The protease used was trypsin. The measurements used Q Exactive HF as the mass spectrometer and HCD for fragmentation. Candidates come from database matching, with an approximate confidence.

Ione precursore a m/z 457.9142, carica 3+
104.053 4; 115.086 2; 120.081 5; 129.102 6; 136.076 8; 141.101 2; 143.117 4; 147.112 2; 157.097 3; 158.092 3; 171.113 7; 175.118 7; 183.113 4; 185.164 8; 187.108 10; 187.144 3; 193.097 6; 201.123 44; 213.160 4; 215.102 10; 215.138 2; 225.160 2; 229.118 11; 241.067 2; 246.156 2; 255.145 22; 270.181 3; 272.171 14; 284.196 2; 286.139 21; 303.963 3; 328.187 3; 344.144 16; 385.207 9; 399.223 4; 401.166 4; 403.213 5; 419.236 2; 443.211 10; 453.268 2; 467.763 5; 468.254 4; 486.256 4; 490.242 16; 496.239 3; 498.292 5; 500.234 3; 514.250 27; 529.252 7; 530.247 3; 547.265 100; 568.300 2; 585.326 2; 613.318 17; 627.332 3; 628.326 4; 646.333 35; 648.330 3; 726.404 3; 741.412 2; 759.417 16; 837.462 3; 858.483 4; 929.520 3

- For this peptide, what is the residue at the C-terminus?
  It is arginine (R).

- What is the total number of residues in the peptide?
  A total of 13 residues.

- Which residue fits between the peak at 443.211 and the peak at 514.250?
  The gap amounts to 71.039; the matching residue is alanine (A) at residue mass 71.037.

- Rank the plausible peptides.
  DLDVAVLVGSMPR [secure, 99%]

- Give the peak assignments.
  175.12 [y1 +R], 272.17 [y2 +P], 403.21 [y3 +M], 490.24 [y4 +S], 547.27 [y5 +G], 646.33 [y6 +V], 759.42 [y7 +L], 858.48 [y8 +V], 929.52 [y9 +A], 229.12 [b2 +DL], 344.14 [b3 +D], 443.21 [b4 +V], 514.25 [b5 +A], 613.32 [b6 +V], 726.40 [b7 +L], 158.09 [y1-NH3], 255.15 [y2-NH3], 529.25 [y5-H2O], 628.33 [y6-H2O], 741.41 [y7-H2O], 496.24 [b5-H2O], 201.12 [a2], 486.26 [a5], 585.33 [a6], 129.10 [internal VG-CO], 143.12 [internal VA-CO], 157.10 [internal VG], 171.11 [internal VA], 185.16 [internal VL-CO], 187.11 [internal DV-CO], 213.16 [internal VL], 215.10 [internal DV], 270.18 [internal VAV], 284.20 [internal AVL], 286.14 [internal DVA], 328.19 [internal LDV], 385.21 [internal DVAV], 399.22 [internal LDVA], 104.05 [immonium M]

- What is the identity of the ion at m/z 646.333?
  Peak at m/z 646.333, assigned y6: the last 6 residues (VGSMPR), charge 1+.

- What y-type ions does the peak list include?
  y1, y2, y3, y4, y5, y6, y7, y8 and y9.

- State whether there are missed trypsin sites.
  Count: 0.

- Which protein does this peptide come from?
  Malate dehydrogenase, cytoplasmic (Mdh1, P14152), residues 80 to 92.